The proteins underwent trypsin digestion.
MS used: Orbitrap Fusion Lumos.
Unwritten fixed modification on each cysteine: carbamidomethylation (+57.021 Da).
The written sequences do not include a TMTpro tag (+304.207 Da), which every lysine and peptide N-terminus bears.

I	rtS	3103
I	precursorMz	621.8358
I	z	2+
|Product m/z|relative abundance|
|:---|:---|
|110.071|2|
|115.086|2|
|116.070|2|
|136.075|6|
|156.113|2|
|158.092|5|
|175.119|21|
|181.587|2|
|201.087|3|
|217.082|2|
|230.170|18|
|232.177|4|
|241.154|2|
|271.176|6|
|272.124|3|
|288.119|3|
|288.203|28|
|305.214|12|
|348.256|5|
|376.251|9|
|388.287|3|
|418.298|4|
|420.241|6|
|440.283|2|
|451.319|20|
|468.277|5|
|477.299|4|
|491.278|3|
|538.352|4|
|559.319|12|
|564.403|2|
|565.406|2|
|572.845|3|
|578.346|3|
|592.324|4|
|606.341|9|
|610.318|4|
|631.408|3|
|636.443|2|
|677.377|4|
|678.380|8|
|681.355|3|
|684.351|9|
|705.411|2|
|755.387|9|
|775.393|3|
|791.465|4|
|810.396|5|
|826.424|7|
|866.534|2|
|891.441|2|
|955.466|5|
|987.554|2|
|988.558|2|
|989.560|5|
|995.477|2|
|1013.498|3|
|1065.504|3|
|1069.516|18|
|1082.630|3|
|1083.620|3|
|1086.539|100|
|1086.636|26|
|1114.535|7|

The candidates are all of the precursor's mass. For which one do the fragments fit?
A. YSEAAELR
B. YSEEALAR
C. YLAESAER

Option: A; peptide: YSEAAELR. Looking at matched b and y ions, we get 9 for A, 5 for B and 3 for C.

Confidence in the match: 0.99
Peak annotations: 136.075: immonium Y, 158.092: y1-NH3, 175.119: y1, 271.176: y2-NH3, 272.124: int(EAA), 288.119: int(SEA), 288.203: y2, 305.214: tag ion, 440.283: a1, 468.277: b1, 559.319: y5, 684.351: b3, 755.387: b4, 775.393: y7, 826.424: b5, 955.466: b6